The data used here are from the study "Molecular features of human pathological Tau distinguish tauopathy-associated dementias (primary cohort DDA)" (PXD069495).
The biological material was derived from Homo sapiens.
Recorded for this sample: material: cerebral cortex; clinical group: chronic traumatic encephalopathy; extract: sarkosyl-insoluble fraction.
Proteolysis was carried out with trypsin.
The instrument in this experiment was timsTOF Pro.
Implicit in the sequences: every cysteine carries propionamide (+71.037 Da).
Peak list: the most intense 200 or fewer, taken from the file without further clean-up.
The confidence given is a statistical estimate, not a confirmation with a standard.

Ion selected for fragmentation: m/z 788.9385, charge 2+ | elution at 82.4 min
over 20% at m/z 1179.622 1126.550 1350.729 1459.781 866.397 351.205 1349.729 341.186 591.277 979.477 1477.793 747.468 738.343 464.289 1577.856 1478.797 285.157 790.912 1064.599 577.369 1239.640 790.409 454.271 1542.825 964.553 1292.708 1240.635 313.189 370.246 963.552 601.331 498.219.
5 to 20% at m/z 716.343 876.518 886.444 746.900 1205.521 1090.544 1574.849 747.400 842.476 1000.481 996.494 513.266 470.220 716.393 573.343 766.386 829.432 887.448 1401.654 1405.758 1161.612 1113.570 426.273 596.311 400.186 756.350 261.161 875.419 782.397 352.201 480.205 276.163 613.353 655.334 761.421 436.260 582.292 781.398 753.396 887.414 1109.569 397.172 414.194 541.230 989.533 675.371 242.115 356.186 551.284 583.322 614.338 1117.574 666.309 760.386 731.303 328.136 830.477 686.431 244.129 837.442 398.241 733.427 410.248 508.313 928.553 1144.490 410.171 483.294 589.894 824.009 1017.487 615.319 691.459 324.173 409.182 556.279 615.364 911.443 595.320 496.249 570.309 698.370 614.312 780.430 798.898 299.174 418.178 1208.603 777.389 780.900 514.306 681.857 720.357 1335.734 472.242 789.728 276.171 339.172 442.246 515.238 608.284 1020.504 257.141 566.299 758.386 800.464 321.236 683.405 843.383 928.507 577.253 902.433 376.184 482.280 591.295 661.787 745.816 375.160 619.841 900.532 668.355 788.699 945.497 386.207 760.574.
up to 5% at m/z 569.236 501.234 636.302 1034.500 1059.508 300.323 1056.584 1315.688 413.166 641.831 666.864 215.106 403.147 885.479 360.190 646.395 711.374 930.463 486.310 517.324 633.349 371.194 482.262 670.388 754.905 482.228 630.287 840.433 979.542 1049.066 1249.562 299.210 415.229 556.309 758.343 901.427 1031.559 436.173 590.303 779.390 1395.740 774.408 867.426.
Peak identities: [(285.157, "b3"), (351.205, "y3"), (370.246, "a4"), (398.241, "b4"), (464.289, "y4"), (482.280, "y9^2"), (496.249, "b5-NH3"), (513.266, "b5"), (577.369, "y5"), (596.311, "b6-H2O"), (614.312, "b6"), (666.864, "y13-NH3^2"), (675.371, "y13^2"), (747.468, "y7"), (780.430, "p-NH3^2"), (876.518, "y8"), (887.414, "b9"), (963.552, "y9"), (1000.481, "b10"), (1064.599, "y10"), (1113.570, "b11"), (1161.612, "y11-H2O"), (1179.622, "y11"), (1292.708, "y12"), (1349.729, "y13"), (1350.729, "y13+i"), (1459.781, "y14-H2O"), (1477.793, "y14"), (1478.797, "y14+i")]
Top hit: VQGLDTSEGLLLFGK - 0.99
Chemical formula: C71H117N17O23
Precursor error: +7.4 ppm
Share of listed intensity explained: 32%
Bonds covered: 12 of 14
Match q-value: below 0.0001
From protein: WD repeat and FYVE domain-containing protein 3 (WDFY3, Q8IZQ1)
Protein positions: 2545-2559
Organism: Homo sapiens